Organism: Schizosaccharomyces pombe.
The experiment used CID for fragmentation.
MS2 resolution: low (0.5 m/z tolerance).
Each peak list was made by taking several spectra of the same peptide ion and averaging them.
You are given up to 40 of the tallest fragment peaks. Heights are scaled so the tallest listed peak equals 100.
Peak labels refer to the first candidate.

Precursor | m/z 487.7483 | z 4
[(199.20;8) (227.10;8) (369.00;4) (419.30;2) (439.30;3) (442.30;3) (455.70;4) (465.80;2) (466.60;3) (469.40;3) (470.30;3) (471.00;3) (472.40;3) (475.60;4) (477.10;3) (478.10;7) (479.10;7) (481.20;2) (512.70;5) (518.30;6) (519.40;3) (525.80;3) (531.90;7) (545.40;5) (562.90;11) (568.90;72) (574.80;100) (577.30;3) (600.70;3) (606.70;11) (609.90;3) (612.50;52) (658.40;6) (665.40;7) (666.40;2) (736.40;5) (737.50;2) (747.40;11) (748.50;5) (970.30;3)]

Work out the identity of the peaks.
a2 199.20
b2 227.10
y7^2 442.30
y4 518.30
y4+i 519.40
y15^3 574.80
b11^2 or y16-18^3 606.70
y16^3 612.50
y5 665.40
y5+i 666.40
y6 736.40
y6+i 737.50
b7-18 747.40
b7-18+i 748.50

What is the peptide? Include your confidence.
ILEGHTNNVSFAFFHSK
Est. probability: 99%
Alternative assignments: none in contention

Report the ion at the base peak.
The peak at m/z 574.80 comes from y15^3, that is, the last 15 residues (EGHTNNVSFAFFHSK), charge 3+.

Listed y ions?
y4, y5, y6, y7, y15 and y16.

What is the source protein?
Probable coatomer subunit beta' (sec27, O42937), residues 223 to 239.